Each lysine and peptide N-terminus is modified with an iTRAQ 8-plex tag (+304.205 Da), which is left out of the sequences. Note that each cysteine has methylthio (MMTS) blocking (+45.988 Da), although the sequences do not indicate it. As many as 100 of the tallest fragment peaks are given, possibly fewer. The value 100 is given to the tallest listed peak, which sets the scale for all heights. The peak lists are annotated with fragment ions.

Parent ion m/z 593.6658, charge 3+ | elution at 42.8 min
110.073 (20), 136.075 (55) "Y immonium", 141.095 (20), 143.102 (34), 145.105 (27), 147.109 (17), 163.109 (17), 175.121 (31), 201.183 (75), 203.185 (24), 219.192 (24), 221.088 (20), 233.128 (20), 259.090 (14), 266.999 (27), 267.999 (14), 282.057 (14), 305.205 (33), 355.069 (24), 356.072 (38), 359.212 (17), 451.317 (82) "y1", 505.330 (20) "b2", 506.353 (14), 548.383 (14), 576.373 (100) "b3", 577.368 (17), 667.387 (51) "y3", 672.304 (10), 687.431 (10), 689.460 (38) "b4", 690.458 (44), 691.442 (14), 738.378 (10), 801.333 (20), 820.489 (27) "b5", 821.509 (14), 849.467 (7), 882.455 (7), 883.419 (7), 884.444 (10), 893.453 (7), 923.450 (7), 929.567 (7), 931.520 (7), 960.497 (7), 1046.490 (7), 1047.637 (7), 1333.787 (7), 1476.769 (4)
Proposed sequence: SLALMYESEK (prob. 98%)
Molecular formula: C65[13C]14H131N17[15N]2O24S | Monoisotopic mass: 1777.9745 Da | Matched intensity: 33% | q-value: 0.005 | From protein: Synaptosomal-associated protein 29 (SNAP29, O95721) | Taxon: Homo sapiens | Stretches of unproven order: S1-L2, Y6-E7, S8-E9

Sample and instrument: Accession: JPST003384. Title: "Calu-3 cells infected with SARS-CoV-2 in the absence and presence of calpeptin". The origin of the sample is Homo sapiens. Conditions of this sample: strain: Calu-3; material: cells. The protease used was trypsin. Mass spectrometer: TripleTOF 5600.